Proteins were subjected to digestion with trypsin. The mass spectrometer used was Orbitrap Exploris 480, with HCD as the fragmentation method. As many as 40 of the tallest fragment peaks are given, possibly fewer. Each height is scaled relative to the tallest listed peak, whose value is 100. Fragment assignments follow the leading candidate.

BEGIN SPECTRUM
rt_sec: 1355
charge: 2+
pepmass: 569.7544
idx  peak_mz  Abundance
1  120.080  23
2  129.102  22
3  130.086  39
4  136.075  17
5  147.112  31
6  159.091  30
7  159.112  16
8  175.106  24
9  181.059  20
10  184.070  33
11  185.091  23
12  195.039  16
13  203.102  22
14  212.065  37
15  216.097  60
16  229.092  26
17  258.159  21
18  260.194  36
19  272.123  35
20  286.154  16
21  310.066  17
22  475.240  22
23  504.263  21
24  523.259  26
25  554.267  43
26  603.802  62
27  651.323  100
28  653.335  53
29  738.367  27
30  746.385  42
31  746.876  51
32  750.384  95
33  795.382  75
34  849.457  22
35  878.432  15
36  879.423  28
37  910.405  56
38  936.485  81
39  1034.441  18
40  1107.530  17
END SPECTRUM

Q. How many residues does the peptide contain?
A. The peptide has 10 residues.

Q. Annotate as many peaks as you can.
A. y1 (147.112); y2 (260.194); y4 (504.263); y5 (651.323); y6 (738.367); y7 (795.382); y8 (910.405); b2 (229.092); y1-H2O (129.102); y1-NH3 (130.086); b2-NH3 (212.065); imm(F) (120.080)

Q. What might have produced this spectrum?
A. NNDGSFDELK, very high, 99%